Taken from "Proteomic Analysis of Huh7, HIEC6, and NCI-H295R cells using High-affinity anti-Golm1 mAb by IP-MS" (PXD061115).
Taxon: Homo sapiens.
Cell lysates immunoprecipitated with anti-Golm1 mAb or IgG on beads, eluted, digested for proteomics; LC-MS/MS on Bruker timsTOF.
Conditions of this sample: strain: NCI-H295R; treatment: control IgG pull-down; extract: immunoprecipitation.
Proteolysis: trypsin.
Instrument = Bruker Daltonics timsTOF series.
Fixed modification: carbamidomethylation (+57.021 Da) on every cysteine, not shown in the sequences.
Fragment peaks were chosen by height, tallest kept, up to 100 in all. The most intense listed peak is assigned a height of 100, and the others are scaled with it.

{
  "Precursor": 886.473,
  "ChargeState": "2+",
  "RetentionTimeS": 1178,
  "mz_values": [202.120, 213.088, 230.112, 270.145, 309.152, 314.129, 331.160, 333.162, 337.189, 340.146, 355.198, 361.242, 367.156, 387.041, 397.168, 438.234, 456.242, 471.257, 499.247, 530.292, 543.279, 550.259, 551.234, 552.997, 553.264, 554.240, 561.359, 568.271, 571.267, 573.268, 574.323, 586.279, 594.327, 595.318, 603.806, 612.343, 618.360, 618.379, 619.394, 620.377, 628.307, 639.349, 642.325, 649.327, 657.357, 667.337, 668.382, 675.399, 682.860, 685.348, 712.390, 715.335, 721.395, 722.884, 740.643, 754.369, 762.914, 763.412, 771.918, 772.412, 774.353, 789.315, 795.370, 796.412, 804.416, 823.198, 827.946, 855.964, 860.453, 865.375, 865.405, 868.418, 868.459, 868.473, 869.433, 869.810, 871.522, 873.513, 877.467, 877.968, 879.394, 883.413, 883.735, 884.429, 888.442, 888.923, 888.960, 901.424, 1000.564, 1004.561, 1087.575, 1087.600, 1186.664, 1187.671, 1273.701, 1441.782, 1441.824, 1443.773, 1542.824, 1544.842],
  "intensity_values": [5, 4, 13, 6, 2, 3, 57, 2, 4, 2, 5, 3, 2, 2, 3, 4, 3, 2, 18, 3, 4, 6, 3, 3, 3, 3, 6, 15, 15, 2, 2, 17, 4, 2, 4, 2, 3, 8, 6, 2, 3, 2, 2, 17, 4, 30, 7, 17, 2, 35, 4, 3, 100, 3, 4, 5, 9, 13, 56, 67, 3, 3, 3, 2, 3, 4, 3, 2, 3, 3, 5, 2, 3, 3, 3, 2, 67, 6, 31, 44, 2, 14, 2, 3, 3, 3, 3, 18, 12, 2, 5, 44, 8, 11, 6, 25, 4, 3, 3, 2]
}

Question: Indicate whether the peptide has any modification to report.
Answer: None.

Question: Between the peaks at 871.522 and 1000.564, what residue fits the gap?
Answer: Between the peaks lies a gap of 129.042, matching glutamate (E), for which the residue mass is 129.043.

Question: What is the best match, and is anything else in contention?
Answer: TQTPASVSEPVGGTVTIK 0.99

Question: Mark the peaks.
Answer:
361.24,y3+
561.36,y5+
618.38,y6+
675.40,y7+
871.52,y9+
1000.56,y10+
1087.60,y11+
1186.66,y12+
1273.70,y13+
1441.78,y15+
721.40,y15++
1542.82,y16+
771.92,y16++
230.11,b2+
331.16,b3+
499.25,b5+
586.28,b6+
685.35,b7+
901.42,b9+
712.39,y15-H2O++
762.91,y16-H2O++
763.41,y16-NH3++
213.09,b2-NH3+
314.13,b3-NH3+
568.27,b6-H2O+
667.34,b7-H2O+
754.37,b8-H2O+
883.41,b9-H2O+
202.12,a2+
471.26,a5+
657.36,a7+
877.47,p-H2O++
270.15,internal TPA
355.20,internal PASV
571.27,internal PASVSE
877.97,p-H2O++ isotope
1187.67,y12+ isotope

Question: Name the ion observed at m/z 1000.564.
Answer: It is y10+ at m/z 1000.564: the last 10 residues (EPVGGTVTIK), charge 1+.

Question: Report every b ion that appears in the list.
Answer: b2, b3, b5, b6, b7 and b9.